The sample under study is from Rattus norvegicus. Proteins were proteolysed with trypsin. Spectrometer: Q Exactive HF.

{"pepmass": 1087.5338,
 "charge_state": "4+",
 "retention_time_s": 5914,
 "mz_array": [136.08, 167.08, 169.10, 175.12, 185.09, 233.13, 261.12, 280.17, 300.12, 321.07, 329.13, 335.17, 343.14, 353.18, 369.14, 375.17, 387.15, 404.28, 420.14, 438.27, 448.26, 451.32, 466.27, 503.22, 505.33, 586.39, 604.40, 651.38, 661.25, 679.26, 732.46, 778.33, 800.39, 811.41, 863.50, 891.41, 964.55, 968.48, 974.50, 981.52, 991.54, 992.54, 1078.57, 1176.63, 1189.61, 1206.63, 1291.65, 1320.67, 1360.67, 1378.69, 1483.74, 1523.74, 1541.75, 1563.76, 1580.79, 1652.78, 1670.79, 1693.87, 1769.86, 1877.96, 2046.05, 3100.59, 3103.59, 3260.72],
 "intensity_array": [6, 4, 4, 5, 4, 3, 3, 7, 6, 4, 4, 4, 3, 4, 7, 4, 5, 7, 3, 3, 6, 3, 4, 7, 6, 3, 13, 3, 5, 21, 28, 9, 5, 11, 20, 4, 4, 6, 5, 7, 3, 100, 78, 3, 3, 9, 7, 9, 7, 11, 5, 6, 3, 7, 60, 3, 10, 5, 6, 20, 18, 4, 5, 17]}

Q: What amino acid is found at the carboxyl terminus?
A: Arginine (R)

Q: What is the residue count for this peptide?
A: 35 residues long.

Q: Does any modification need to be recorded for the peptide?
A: Yes. Modification list: a TMTpro tag on the N-terminus, carbamidomethylation on C15, carbamidomethylation on C16 and carbamidomethylation on C30.

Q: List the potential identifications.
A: (tmtpro)-VTVQMEPSDSYEVLC(cam)C(cam)VPAPSLPYNQPGIC(cam)YTLVR
Certainty: high

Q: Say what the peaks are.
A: 136.08 (imm(Y)); 167.08 (int(PS-H2O)); 169.10 (int(PA)); 175.12 (y1); 185.09 (int(PS)); 233.13 (int(PY-CO)); 261.12 (int(PY)); 300.12 (int(PSD)); 321.07 (int(C(cam)C(cam))); 353.18 (int(PAPS)); 375.17 (int(PYN)); 387.15 (int(PSDS)); 404.28 (b1); 420.14 (int(C(cam)C(cam)V)); 466.27 (int(PAPSL)); 503.22 (int(PYNQ)); 505.33 (b2); 586.39 (b3-H2O); 604.40 (b3); 651.38 (y5); 679.26 (int(PSDSYE)); 732.46 (b4); 811.41 (y6); 863.50 (b5); 964.55 (a6); 981.52 (y8); 992.54 (b6); 1078.57 (y9); 1176.63 (b8); 1189.61 (y10-NH3); 1206.63 (y10); 1291.65 (b9); 1320.67 (y11); 1360.67 (b10-H2O); 1378.69 (b10); 1483.74 (y12); 1523.74 (b11-H2O); 1541.75 (b11); 1563.76 (y13-NH3); 1580.79 (y13); 1652.78 (b12-H2O); 1670.79 (b12); 1693.87 (y14); 1769.86 (b13); 1877.96 (y16); 2046.05 (y18)

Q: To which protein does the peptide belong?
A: Coatomer subunit gamma-2 (Copg2, D4ABY2), residues 673 to 707.

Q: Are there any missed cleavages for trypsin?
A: No missed cleavages.

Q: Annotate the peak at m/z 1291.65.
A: m/z 1291.65 is identified as b9, representing the first 9 residues (VTVQMEPSD), charge 1+.

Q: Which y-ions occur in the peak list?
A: y1, y5, y6, y8, y9, y10, y11, y12, y13, y14, y16 and y18.